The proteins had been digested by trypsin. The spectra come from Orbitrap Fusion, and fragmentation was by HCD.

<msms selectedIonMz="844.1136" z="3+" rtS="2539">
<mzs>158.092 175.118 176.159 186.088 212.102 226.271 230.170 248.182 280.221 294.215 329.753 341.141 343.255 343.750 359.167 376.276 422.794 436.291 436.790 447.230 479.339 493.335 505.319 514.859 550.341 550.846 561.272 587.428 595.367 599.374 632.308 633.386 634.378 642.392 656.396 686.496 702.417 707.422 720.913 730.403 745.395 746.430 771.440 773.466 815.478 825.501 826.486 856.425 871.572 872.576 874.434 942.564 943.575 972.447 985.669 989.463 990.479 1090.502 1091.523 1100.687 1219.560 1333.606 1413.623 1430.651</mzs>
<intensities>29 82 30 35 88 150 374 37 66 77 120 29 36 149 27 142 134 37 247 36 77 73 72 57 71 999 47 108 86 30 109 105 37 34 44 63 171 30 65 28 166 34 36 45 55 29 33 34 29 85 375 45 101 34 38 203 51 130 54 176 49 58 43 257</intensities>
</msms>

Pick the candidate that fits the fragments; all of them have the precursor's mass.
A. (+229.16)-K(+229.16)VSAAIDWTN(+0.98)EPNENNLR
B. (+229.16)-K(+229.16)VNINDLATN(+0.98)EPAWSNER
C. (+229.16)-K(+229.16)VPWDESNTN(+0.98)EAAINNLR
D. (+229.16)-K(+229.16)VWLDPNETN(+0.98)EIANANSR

(D)

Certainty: secure
Fragment matches:
mz,ion
175.118,y1
447.230,y4
561.272,y5
632.308,y6
745.395,y7
874.434,y8
989.463,y9
1090.502,y10
1219.560,y11
1333.606,y12
1430.651,y13
972.447,y17++
587.428,b1
294.215,b1++
686.496,b2
343.750,b2++
872.576,b3
436.790,b3++
985.669,b4
493.335,b4++
1100.687,b5
550.846,b5++
599.374,b6++
656.396,b7++
720.913,b8++
771.440,b9++
158.092,y1-NH3
359.167,y3-NH3
856.425,y8-H2O
1413.623,y13-NH3
186.088,int. AN
212.102,int. PN
230.170,whole tag